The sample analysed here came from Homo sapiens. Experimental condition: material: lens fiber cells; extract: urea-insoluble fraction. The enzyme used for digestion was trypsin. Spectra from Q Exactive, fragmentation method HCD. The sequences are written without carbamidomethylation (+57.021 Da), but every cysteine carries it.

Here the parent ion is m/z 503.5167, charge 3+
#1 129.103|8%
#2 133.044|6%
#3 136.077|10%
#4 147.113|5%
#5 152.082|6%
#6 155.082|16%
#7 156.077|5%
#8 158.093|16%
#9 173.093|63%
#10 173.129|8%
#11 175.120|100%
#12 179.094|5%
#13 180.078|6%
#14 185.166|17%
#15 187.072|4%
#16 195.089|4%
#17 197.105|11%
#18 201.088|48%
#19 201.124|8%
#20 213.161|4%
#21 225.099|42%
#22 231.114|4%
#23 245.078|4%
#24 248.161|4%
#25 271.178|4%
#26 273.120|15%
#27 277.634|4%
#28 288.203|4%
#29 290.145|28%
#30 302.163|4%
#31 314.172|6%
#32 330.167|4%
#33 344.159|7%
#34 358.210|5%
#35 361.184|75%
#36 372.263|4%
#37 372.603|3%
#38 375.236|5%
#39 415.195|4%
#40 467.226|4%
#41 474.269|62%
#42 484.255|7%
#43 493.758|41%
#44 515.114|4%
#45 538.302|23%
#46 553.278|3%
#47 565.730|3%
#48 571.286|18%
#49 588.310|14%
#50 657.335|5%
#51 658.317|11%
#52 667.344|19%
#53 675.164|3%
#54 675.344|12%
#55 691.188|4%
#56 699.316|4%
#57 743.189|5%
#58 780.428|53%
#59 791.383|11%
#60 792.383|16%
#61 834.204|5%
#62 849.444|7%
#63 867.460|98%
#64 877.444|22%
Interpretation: AEFSGECSNLADR with an iron(III) ion in place of three protons (+52.911 Da); the site is not settled
Match confidence: good
Source protein: Beta-crystallin B1 (CRYBB1, P53674)
Location: 74-86
Taxon: Homo sapiens
Neutral mass: 1507.528 Da
Peak labels:
mz,ion
175.120,y(1)
361.184,y(3)
173.093,a(2)
474.269,y(4)
201.088,b(2)
290.145,y(2)
571.286,y(5)-NH3
158.093,y(1)-NH3
273.120,y(2)-NH3
588.310,y(5)
675.344,y(6)
658.317,y(6)-NH3
344.159,y(3)-NH3
133.044,imm(C(cam))
834.204,b(7)
657.335,y(6)-H2O
187.072,internal-AD